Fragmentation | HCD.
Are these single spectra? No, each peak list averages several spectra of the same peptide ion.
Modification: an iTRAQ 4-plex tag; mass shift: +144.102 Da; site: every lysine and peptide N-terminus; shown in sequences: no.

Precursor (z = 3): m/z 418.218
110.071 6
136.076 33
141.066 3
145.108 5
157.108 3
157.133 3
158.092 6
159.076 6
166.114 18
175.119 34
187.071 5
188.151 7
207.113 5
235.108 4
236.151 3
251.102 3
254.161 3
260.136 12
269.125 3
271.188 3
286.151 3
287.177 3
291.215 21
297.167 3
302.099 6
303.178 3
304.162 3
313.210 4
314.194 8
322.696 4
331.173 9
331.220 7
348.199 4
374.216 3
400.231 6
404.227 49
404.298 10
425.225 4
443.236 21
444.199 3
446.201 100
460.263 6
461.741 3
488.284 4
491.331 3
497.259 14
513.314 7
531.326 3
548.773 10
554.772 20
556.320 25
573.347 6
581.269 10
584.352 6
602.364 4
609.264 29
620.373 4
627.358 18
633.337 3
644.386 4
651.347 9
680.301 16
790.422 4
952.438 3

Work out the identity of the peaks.
175.119 is y1, 331.220 is y2, 166.114 is y2^2, 460.263 is y3, 573.347 is y4, 287.177 is y4^2, 644.386 is y5, 322.696 is y5^2, 404.227 is y6^2, 461.741 is y7^2, 497.259 is y8^2, 260.136 is b1, 331.173 is b2, 446.201 is b3, 609.264 is b4, 680.301 is b5, 157.108 is y1-H2O, 158.092 is y1-NH3, 313.210 is y2-H2O, 314.194 is y2-NH3, 443.236 is y3-NH3, 556.320 is y4-NH3, 627.358 is y5-NH3, 790.422 is y6-NH3, 303.178 is a2, 581.269 is a4, 159.076 is int(AD-CO), 187.071 is int(AD), 207.113 is int(YA-CO), 235.108 is int(YA), 286.151 is int(ER), 136.076 is imm Y, 145.108 is tag ion

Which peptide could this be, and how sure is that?
DADYAIERR (prob. 0.99)

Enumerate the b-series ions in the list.
b1, b2, b3, b4 and b5.

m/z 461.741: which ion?
The ion observed at m/z 461.741 is y7^2. It represents the last 7 residues (DYAIERR), charge 2+.

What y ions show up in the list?
y1, y2, y3, y4, y5, y6, y7 and y8.